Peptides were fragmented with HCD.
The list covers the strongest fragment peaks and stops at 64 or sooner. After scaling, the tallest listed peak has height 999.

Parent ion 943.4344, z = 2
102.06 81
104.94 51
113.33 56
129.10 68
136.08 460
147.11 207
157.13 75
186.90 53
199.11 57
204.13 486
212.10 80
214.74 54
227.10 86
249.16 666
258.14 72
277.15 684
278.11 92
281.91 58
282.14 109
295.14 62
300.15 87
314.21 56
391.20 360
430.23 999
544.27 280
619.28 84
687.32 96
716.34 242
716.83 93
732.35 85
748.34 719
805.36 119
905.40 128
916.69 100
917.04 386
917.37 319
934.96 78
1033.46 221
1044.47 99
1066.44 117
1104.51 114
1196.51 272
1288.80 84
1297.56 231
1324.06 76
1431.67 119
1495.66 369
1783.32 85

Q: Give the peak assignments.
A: 147.11 is y1 | 204.13 is y2 | 430.23 is y4 | 544.27 is y5 | 905.40 is y8 | 1033.46 is y9 | 1196.51 is y10 | 1297.56 is y11 | 1495.66 is y13 | 748.34 is y13^2 | 805.36 is y14^2 | 277.15 is b2 | 391.20 is b3 | 129.10 is y1-H2O | 1431.67 is y13-CH4SO | 716.34 is y13-CH4SO^2 | 249.16 is a2 | 199.11 is PT internal | 212.10 is NP internal | 227.10 is PE internal | 278.11 is YN internal | 282.14 is PTT-H2O internal | 300.15 is PTT internal | 102.06 is imm E | 136.08 is imm Y

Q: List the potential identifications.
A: LYNPTTYQM[+15.9949]DVNPEGK, high, 99%

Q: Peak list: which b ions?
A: b2 and b3.

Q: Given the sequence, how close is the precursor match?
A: The expected m/z is 943.4355, making the error -1.1 ppm.